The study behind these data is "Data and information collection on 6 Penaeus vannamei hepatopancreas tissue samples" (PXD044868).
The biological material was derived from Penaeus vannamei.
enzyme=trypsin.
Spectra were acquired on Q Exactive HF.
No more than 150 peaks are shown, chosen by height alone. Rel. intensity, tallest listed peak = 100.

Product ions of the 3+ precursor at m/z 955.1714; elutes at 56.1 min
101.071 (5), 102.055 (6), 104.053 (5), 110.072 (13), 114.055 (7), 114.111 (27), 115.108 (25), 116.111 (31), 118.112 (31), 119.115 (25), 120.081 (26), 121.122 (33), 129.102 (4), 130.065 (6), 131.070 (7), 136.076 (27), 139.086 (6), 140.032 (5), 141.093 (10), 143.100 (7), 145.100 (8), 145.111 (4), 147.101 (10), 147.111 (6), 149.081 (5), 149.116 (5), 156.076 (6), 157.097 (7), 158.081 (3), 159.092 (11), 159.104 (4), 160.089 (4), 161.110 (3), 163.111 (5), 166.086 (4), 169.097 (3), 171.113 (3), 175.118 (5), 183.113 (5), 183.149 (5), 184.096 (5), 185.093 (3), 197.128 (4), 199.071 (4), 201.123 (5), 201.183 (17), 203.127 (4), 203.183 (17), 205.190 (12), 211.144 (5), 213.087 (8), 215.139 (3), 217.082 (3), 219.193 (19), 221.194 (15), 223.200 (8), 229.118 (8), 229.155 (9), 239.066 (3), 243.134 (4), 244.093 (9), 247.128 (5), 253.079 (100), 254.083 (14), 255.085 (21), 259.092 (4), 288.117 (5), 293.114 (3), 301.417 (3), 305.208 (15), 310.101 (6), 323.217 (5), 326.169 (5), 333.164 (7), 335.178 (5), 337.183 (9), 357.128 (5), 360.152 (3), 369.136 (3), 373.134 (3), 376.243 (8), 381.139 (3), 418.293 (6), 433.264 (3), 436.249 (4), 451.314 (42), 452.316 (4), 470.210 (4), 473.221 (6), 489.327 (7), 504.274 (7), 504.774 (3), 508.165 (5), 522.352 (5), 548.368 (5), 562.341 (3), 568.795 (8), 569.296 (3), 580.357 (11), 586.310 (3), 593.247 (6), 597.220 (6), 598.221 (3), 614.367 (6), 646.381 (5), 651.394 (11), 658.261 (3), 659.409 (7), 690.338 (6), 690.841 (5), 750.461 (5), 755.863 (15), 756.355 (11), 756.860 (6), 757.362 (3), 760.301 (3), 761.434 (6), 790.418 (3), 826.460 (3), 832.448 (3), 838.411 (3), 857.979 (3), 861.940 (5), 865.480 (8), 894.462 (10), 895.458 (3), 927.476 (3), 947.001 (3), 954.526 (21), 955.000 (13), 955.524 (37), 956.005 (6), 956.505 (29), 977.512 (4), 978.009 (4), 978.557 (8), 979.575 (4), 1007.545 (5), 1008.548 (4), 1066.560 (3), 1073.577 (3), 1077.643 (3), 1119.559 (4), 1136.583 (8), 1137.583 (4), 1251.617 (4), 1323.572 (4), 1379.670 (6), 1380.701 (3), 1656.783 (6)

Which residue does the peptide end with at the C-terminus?
Lysine, i.e. K.

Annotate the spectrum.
[(451.31, "y1 +K[iTRAQ8plex]"), (580.36, "y2 +E"), (651.39, "y3 +A"), (750.46, "y4 +V"), (865.48, "y5 +D"), (978.56, "y6 +I"), (1077.64, "y7 +V"), (376.24, "b1 +[iTRAQ8plex]-A"), (489.33, "b2 +L"), (894.46, "b6"), (1007.55, "b7 +L"), (1136.58, "b8 +E"), (1251.62, "b9 +N[Deamidated]"), (1379.67, "b10 +Q"), (562.34, "y2-H2O"), (548.37, "a3"), (373.13, "internal EN[Deamidated]Q"), (101.07, "imm Q"), (102.06, "imm E"), (104.05, "imm M"), (136.08, "imm Y"), (114.11, "tag reporter"), (115.11, "tag reporter"), (116.11, "tag reporter"), (118.11, "tag reporter"), (119.12, "tag reporter"), (121.12, "tag reporter"), (452.32, "y1 13C"), (895.46, "b6 13C"), (1008.55, "b7 13C"), (1137.58, "b8 13C")]

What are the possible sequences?
[iTRAQ8plex]-ALSC[Carbamidomethyl]SALEN[Deamidated]QMYLVIDVAEK[iTRAQ8plex] (90%); or [iTRAQ8plex]-ALSC[Carbamidomethyl]SALENQ[Deamidated]MYLVIDVAEK[iTRAQ8plex] (5%)
These differ only in where the modification sits.

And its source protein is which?
Putative vanin-like protein 1 (C7M84_010295, A0A3R7Q8P6), residues 147 to 166.